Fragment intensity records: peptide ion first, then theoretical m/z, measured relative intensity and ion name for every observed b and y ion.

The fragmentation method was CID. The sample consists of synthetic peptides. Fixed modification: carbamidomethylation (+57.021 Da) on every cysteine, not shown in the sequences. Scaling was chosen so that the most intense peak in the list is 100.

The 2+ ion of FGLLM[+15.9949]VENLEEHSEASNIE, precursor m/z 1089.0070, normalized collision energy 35
318.181 1 b3
375.187 2 y3
431.265 1 b4
462.219 5 y4
533.257 5 y5
578.301 2 b5
629.283 1 y11^2+
662.299 2 y6
677.369 7 b6
686.305 4 y12^2+
749.331 3 y7
750.826 1 y13^2+
758.361 1 b13^2+
800.360 4 y14^2+
806.412 7 b7
822.882 9 b14^2+
858.401 22 b15^2+
886.390 10 y8
901.917 15 b16^2+
920.455 6 b8
930.420 3 y16^2+
958.938 52 b17^2+
1015.433 100 y9
1015.473 100 y18^2+
1015.480 100 b18^2+
1033.539 8 b9
1144.475 11 y10
1162.581 8 b10
1257.559 5 y11
1291.624 5 b11
1371.602 10 y12
1428.683 4 b12
1500.645 12 y13
1515.715 3 b13
1599.713 9 y14
1644.757 24 b14
1715.795 28 b15
1746.749 5 y15
1802.827 13 b16
1916.870 1 b17

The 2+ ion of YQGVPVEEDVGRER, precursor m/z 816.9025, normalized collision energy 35
292.129 18 b2
304.162 3 y2
349.151 21 b3
430.715 6 y7^2+
448.219 7 b4
460.263 17 y3
495.236 1 y8^2+
517.284 3 y4
544.770 1 y9^2+
545.272 2 b5
593.297 56 y10^2+
616.353 100 y5
642.831 7 y11^2+
644.340 3 b6
665.325 1 b12^2+
671.341 24 y12^2+
729.847 1 b13^2+
731.379 15 y6
735.371 3 y13^2+
773.383 6 b7
860.422 16 y7
902.425 3 b8
989.465 5 y8
1017.452 25 b9
1088.533 2 y9
1116.521 1 b10
1173.542 1 b11
1185.586 42 y10
1284.654 1 y11
1329.643 3 b12
1341.676 4 y12
1458.686 19 b13

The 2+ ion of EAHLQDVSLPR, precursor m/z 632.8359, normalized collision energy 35
201.087 1 b2
272.172 18 y2
286.182 1 y5^2+
290.148 1 b5^2+
338.146 12 b3
385.256 8 y3
397.196 1 b7^2+
451.230 12 b4
464.267 1 y8^2+
472.288 16 y4
497.254 2 b9^2+
532.796 100 y9^2+
568.315 17 y10^2+
571.356 26 y5
579.289 7 b5
686.383 25 y6
694.315 12 b6
793.384 9 b7
814.442 48 y7
880.416 5 b8
927.526 29 y8
993.500 6 b9
1064.585 1 y9
1090.553 1 b10
1135.622 1 y10

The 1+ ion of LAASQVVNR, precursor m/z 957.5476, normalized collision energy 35
289.162 10 y2
343.198 8 b4
388.230 25 y3
471.256 45 b5
487.299 32 y4
570.325 100 b6
615.357 39 y5
669.393 42 b7
702.389 37 y6
773.426 42 y7
783.436 36 b8
844.464 19 y8